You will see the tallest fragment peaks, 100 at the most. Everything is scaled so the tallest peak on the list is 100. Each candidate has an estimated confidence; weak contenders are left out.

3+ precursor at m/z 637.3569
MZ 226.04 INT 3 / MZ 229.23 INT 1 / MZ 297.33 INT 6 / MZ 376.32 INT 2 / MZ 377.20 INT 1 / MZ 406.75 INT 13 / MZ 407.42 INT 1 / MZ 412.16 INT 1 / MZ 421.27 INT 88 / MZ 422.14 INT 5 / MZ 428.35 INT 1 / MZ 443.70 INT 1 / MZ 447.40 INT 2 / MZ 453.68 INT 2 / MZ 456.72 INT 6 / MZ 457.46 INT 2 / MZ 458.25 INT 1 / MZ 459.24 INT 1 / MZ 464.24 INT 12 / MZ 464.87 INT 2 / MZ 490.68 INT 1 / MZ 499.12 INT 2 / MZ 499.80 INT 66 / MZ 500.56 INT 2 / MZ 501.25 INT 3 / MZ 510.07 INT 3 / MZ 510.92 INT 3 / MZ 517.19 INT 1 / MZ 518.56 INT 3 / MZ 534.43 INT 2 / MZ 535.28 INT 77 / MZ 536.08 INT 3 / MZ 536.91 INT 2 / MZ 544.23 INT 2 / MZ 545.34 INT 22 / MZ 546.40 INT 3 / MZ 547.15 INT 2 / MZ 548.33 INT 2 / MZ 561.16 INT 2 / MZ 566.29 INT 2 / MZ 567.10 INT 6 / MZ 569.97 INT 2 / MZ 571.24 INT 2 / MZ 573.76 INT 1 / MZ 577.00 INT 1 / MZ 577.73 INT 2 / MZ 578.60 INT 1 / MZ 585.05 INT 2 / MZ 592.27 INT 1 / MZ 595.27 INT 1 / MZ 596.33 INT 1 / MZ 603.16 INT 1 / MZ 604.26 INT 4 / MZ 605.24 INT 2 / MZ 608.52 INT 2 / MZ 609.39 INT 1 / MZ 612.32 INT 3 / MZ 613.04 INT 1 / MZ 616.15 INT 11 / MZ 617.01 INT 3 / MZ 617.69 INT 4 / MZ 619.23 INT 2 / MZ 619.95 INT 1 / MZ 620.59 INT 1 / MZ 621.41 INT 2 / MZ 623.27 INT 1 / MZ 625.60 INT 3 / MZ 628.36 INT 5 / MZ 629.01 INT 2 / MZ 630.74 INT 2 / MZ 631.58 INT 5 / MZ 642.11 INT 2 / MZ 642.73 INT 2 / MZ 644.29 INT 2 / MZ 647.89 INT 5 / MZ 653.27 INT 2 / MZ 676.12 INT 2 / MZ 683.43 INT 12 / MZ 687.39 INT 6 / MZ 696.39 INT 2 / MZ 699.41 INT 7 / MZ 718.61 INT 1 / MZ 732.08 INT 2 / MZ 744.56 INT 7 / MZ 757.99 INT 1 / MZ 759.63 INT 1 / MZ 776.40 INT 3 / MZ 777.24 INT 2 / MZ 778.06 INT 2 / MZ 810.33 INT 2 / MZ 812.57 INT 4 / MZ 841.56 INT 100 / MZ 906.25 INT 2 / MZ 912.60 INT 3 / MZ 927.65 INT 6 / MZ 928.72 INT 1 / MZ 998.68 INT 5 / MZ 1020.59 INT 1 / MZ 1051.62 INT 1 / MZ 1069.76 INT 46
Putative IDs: {"(+229.16)-LDLAGLDAAPGAAPATTR": 0.99}
Theoretical neutral mass: 1909.0472 Da
Mass error: +0.9 ppm
Intensity explained: 74%
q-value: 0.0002
Protein's organism: Paratrimastix pyriformis
Peak annotations: y5 = 545.34, y6 = 616.15, y7 = 687.39, y8 = 744.56, y9 = 841.56, y9++ = 421.27, y10 = 912.60, b5 = 699.41, b6 = 812.57, b6++ = 406.75, b7 = 927.65, b7++ = 464.24, b8 = 998.68, b8++ = 499.80, b9 = 1069.76, b9++ = 535.28, b13++ = 683.43, y5 isotope = 546.40, y6 isotope = 617.01, b7 isotope = 928.72

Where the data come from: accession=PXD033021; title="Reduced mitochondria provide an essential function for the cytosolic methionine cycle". The biological material was derived from Paratrimastix pyriformis. Conditions of this sample: material: cells; tmt channels: differential centrifugation subcellular fractions (LOPIT). The peptides come from proteins digested with trypsin. Mass spectrometer Orbitrap Fusion, fragmentation CID. Fragment tolerance: 0.5 m/z.